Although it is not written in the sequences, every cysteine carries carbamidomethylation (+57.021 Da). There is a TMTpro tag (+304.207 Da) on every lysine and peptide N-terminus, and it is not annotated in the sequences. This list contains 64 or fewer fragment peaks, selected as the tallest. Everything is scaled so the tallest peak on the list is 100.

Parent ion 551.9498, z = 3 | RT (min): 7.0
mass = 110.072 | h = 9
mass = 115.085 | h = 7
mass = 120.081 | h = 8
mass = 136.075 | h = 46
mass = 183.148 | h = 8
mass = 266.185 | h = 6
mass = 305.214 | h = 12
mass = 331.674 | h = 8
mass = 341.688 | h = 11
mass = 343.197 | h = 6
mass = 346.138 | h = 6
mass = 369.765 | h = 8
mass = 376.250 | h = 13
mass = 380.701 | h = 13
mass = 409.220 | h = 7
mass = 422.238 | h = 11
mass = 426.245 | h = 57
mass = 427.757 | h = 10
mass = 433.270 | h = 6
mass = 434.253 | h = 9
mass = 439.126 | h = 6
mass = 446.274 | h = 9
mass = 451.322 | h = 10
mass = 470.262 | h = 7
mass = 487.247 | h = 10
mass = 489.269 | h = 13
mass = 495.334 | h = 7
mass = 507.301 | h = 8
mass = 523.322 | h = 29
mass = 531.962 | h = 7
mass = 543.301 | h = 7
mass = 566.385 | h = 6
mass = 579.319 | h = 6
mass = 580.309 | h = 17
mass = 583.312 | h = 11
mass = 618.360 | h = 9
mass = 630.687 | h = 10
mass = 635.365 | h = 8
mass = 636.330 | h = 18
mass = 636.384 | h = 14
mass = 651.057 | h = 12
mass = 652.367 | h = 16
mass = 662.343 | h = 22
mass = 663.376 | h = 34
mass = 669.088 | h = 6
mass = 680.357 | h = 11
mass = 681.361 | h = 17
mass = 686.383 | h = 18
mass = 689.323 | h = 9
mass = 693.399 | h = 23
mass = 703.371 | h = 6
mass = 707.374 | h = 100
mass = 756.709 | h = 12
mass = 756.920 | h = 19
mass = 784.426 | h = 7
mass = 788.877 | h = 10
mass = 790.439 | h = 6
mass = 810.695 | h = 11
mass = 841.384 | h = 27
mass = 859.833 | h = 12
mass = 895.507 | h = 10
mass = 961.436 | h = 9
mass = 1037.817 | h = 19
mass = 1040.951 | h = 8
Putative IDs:
1) AFYCDGPLPGPR (99%)
Precursor mass error: -1.8 ppm; Share of listed intensity explained: 28%; Cleavages seen: 6 of 11; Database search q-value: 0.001; From protein: Apical junction component 1 homolog (AJM1, C9J069); Location: 251-262; Protein's organism: Homo sapiens; Residues whose order the peaks leave open: C4-D5, P7-L8, P9-R12
Labelled peaks: y4 at 426.245, y6 at 636.384, y7 at 693.399, b1 at 376.250, b2 at 523.322, b3 at 686.383, b5 at 961.436, y4-NH3 at 409.220, a2 at 495.334, int(YCD) at 439.126, imm. F at 120.081, imm. Y at 136.075, tag ion at 305.214

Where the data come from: The biological material was derived from Homo sapiens. The sample: run type: fraction series; material: spinal cord tissue; extract: high-pH reversed-phase peptide fraction; fraction: 87. Proteins were digested with trypsin. The spectra come from Orbitrap Astral, and fragmentation was by HCD.